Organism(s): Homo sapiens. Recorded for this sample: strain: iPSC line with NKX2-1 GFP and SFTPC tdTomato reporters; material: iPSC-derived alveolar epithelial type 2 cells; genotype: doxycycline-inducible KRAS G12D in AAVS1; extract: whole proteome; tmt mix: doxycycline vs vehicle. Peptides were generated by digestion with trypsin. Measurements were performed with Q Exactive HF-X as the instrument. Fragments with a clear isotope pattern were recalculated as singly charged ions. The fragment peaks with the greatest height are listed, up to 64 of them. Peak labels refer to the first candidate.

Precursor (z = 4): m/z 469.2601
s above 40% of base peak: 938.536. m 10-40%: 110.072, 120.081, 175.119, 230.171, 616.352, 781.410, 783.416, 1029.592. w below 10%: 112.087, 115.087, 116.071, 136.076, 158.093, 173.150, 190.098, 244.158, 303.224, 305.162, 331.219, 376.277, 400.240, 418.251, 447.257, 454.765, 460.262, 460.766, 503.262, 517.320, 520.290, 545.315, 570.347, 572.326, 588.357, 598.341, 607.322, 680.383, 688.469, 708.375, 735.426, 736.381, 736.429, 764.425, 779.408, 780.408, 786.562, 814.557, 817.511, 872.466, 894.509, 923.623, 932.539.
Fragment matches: y1 175.119, y4 688.469, y5 817.511, y6 932.539, y7 1029.592, b2 545.315, b3 708.375, y1-17 158.093, a2 517.320, a3 680.383, Imm-H 110.072, Imm-R-17 112.087, Imm-Y 136.076, whole tag 230.171
Rank 1: [TMT6plex]-SK[Succinyl]YHPDEVGK[TMT6plex]R (very likely)
Formula: C77[13C]8H134N20[15N]2O25
Calculated mass: 1873.0100 Da
Precursor mass error: +0.7 ppm
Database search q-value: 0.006
Source protein: Serrate RNA effector molecule homolog (SRRT, Q9BXP5)
Position in protein: 199-209
Species: Homo sapiens
Order not shown by the fragments: S1-K2, V8-K10